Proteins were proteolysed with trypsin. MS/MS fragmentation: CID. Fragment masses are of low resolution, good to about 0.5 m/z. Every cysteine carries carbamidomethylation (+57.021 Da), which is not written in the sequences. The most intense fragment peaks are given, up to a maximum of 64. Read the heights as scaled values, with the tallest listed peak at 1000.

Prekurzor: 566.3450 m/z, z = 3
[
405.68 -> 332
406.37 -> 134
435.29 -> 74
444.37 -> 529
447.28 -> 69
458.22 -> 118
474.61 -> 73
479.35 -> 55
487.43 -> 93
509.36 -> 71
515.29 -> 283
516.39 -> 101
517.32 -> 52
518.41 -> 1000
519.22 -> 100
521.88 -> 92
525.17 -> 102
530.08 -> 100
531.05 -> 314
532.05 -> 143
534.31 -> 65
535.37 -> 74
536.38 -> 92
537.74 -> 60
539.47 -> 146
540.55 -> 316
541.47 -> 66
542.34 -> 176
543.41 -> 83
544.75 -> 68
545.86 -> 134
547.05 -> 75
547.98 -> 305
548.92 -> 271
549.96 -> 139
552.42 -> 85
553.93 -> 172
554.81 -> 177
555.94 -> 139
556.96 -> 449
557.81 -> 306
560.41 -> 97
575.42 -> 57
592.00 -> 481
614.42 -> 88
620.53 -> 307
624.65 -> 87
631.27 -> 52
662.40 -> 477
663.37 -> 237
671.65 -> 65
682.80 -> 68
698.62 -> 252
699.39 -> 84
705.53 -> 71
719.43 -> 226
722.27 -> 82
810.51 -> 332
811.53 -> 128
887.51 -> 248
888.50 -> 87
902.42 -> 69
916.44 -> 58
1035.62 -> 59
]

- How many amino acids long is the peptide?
  17 residues long.

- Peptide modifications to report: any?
  No.

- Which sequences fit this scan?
  1. RPPPTIPGAPVVGGLLR | 0.99

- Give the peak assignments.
  - y4, 458.22
- y5, 515.29
- y6, 614.42
- y8, 810.51
- y8^2+, 405.68
- y11, 1035.62
- y11^2+, 518.41
- b6, 662.40
- b9, 887.51
- b9^2+, 444.37
- b11^2+, 542.34
- b12^2+, 592.00
- b13^2+, 620.53
- b15^2+, 705.53
- b9-H2O^2+, 435.29
- precursor-H2O^3+, 560.41
- y5 isotope, 516.39
- b6 isotope, 663.37
- y8 isotope, 811.53
- b9 isotope, 888.50

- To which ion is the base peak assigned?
  m/z 518.41 = y11^2+; the last 11 residues (PGAPVVGGLLR), charge 2+.

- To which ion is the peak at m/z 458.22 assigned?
  Ion: y4. m/z: 458.22. Corresponds to the last 4 residues (GLLR), charge 1+.